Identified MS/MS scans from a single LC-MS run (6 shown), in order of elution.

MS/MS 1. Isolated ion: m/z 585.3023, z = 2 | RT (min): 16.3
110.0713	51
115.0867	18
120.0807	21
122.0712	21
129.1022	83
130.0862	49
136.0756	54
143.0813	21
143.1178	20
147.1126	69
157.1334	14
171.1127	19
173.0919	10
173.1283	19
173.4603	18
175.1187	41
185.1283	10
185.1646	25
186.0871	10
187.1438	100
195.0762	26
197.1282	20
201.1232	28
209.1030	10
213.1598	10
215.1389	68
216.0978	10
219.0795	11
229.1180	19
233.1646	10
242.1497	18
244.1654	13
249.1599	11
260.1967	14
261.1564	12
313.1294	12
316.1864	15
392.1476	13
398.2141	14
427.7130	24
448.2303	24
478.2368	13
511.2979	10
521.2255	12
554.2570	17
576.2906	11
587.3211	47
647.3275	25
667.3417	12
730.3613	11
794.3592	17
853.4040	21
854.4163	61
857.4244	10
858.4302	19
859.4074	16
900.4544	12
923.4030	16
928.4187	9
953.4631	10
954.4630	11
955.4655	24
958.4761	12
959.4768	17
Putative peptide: TLTPMDIHNK, probability 99%
Theoretical neutral mass: 1168.5910 Da
Intensity explained: 42%
Neutral mass: 1168.590 Da
Residues the ladder does not order: T1-L2, P4-D6
Labelled peaks:
110.0713,Imm-H
129.1022,y1-H2O
130.0862,y1-NH3
147.1126,y1
187.1438,a2
197.1282,b2-H2O
215.1389,b2
261.1564,y2
316.1864,b3
398.2141,y3
427.7130,y7++
478.2368,y8++
511.2979,y4
854.4163,y7
955.4655,y8

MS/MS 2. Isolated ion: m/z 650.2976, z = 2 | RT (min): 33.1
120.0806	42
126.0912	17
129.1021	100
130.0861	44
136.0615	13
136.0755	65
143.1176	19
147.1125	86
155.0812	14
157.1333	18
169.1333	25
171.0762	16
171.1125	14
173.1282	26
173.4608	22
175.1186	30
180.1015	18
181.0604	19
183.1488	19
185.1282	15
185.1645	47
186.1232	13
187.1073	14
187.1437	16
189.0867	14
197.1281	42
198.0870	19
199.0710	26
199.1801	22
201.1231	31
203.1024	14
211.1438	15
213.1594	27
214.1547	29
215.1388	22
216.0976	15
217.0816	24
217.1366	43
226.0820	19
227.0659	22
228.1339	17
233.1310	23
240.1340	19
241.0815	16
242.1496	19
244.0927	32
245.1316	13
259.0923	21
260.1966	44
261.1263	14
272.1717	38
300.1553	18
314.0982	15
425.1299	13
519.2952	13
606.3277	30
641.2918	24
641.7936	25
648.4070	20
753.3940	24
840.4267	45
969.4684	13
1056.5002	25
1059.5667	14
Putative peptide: QDSESFSC(+57.02)VLK, probability 99%
Theoretical neutral mass: 1298.5813 Da
Intensity explained: 38%
Neutral mass: 1298.581 Da
Residues the ladder does not order: Q1-D2, C8-V9
Labelled peaks:
120.0806,Imm-F
129.1021,y1-H2O
130.0861,y1-NH3
147.1125,y1
216.0976,a2
226.0820,b2-H2O
227.0659,b2-NH3
244.0927,b2
260.1966,y2
314.0982,b3-NH3
519.2952,y4
606.3277,y5
641.2918,p-H2O++
641.7936,p-H2O++ 13C
753.3940,y6
840.4267,y7
969.4684,y8
1056.5002,y9

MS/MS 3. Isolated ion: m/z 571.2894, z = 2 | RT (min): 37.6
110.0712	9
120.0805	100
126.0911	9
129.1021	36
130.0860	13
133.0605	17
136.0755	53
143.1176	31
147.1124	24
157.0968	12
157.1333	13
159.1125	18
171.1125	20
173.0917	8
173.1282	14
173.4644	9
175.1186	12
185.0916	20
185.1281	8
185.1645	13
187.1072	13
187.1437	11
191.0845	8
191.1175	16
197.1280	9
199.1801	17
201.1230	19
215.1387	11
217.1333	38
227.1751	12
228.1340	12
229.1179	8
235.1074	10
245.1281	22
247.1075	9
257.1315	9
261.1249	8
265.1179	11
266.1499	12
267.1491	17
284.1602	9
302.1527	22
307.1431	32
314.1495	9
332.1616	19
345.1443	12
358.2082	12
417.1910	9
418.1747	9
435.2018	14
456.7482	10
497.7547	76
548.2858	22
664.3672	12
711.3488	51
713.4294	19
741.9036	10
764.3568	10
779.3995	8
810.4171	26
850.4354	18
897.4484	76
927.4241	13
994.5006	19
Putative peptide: FPSVYLQC(+57.02)K, probability 99%
Theoretical neutral mass: 1140.5638 Da
Intensity explained: 60%
Neutral mass: 1140.564 Da
Residues the ladder does not order: none
Labelled peaks:
120.0805,Imm-F
129.1021,y1-H2O
130.0860,y1-NH3
136.0755,Imm-Y
147.1124,y1
157.0968,internal-PS-CO
159.1125,internal-SV-CO
185.0916,internal-PS
187.1072,internal-SV
217.1333,a2
245.1281,b2
266.1499,internal-PSV-H2O
284.1602,internal-PSV
307.1431,y2
314.1495,b3-H2O
332.1616,b3
417.1910,y3-H2O
418.1747,y3-NH3
435.2018,y3
497.7547,y8++
548.2858,y4
711.3488,y5
810.4171,y6
897.4484,y7
994.5006,y8

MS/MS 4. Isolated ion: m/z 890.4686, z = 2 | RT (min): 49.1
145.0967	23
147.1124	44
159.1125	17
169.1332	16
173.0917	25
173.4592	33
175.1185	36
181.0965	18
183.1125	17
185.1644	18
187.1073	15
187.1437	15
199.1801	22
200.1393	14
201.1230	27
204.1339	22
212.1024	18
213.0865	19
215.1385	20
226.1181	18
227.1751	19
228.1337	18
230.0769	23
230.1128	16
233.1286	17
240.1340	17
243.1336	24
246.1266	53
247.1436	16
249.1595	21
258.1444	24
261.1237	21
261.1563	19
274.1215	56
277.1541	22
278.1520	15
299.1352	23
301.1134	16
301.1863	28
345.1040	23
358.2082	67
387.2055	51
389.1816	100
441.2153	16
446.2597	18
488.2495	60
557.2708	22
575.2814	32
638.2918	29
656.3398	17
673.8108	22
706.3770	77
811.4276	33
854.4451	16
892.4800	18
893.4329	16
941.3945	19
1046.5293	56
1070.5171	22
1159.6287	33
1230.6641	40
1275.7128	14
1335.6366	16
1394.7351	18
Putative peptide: C(+57.02)LLYALNGGVDEVTKK, probability 90%
Theoretical neutral mass: 1778.9237 Da
Intensity explained: 16%
Neutral mass: 1778.923 Da
Residues the ladder does not order: C1-L2, L6-K15
Labelled peaks:
147.1124,y1
246.1266,a2
274.1215,b2
387.2055,b3
1159.6287,y11
1230.6641,y12

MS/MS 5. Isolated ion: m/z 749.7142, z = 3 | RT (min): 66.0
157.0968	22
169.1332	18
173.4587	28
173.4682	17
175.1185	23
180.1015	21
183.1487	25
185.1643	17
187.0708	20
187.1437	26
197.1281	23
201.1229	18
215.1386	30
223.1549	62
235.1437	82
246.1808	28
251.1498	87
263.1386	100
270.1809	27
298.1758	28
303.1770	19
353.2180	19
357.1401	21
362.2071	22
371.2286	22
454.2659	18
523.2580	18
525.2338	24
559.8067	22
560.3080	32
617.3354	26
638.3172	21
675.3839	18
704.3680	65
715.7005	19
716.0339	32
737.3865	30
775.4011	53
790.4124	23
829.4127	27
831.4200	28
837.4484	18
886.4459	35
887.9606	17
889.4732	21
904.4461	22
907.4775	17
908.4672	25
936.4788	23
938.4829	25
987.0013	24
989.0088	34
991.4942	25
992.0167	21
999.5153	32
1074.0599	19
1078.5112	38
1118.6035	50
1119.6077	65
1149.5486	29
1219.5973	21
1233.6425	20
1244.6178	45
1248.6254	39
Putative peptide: YVVPTYYIVASSEASSNLQR, probability 99%
Theoretical neutral mass: 2246.1219 Da
Intensity explained: 37%
Neutral mass: 2246.121 Da
Residues the ladder does not order: Y1-V2, P4-T5, Y6-I8, S16-L18
Labelled peaks:
175.1185,y1
235.1437,a2
263.1386,b2
298.1758,internal-VPT
303.1770,y2
362.2071,b3
371.2286,internal-IVAS
525.2338,internal-PTYY
560.3080,b5
617.3354,y5
638.3172,internal-PTYYI
704.3680,y6
737.3865,internal-PTYYIV
775.4011,y7
904.4461,y8
999.5153,b8
1078.5112,y10
1149.5486,y11
1248.6254,y12

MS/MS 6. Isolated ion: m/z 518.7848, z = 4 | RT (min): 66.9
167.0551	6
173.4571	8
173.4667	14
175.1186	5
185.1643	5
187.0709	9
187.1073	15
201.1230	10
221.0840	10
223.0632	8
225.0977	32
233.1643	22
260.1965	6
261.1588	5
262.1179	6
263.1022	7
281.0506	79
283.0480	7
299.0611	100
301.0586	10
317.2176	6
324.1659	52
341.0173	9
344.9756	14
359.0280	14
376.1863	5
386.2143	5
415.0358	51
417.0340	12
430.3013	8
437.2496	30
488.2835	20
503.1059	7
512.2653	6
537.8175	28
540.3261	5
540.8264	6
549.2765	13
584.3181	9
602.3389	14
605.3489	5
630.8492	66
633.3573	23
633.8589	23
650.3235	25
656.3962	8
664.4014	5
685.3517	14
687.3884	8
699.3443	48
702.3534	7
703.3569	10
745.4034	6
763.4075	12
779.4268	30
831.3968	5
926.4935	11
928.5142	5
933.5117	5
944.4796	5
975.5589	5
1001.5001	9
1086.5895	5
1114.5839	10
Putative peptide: SHVLFDLGEVYRPELGLK, probability 99%
Theoretical neutral mass: 2071.1102 Da
Intensity explained: 34%
Neutral mass: 2071.110 Da
Residues the ladder does not order: S1-H2, Y11-R12, P13-E14, L17-K18
Labelled peaks:
225.0977,b2
260.1965,y2
317.2176,y3
324.1659,b3
376.1863,internal-LFD
430.3013,y4
437.2496,b4
488.2835,y8++
537.8175,y9++
584.3181,b5
602.3389,y10++
630.8492,y11++
656.3962,y6
687.3884,y12++
699.3443,b6
975.5589,y8

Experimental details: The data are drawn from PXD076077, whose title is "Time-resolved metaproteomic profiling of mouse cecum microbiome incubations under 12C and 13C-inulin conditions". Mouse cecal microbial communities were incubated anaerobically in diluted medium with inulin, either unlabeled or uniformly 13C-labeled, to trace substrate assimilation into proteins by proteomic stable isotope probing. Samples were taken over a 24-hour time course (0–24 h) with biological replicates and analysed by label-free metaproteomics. The digesting enzyme was trypsin. Precursors were fragmented using HCD; instrument: Orbitrap Fusion.